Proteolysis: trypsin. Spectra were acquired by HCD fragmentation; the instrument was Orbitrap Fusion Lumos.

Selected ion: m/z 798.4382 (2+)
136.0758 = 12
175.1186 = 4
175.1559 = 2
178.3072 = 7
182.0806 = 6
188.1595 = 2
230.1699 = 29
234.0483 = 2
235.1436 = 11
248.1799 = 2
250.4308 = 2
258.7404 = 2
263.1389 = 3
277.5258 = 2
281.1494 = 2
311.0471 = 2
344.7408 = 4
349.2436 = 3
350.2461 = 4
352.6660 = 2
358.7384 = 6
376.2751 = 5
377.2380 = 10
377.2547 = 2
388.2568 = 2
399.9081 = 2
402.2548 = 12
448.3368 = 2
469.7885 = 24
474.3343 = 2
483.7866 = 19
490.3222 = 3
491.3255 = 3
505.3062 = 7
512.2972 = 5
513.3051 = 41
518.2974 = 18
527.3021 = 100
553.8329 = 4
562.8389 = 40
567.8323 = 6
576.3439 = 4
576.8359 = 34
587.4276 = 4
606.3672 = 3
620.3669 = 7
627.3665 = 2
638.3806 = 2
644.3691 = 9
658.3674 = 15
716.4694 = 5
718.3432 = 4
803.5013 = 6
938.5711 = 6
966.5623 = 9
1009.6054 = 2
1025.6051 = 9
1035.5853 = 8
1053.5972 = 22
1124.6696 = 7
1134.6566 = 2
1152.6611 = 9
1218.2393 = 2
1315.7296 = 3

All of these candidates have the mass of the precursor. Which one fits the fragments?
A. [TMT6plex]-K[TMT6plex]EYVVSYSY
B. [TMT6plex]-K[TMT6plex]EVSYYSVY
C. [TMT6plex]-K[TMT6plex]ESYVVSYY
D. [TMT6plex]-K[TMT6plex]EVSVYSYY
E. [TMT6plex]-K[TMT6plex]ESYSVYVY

Best fit: E
A count of matched b and y ions gives 3 for A, 6 for B, 6 for C, 3 for D and 13 for E.

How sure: confident
Peak annotations: 527.3021 (b5 2+), 576.8359 (b6 2+), 230.1699 (intact tag), 1053.5972 (b5), 483.7866 (b4 2+), 518.2974 (b5-H2O 2+), 658.3674 (b7 2+), 136.0758 (Y immonium), 1152.6611 (b6), 966.5623 (b4), 1025.6051 (a5), 1035.5853 (b5-H2O), 1124.6696 (a6), 803.5013 (b3), 567.8323 (b6-H2O 2+), 182.0806 (y1), 938.5711 (a4), 716.4694 (b2), 587.4276 (b1), 263.1389 (y2-H2O), 1315.7296 (b7), 1134.6566 (b6-H2O), 281.1494 (y2)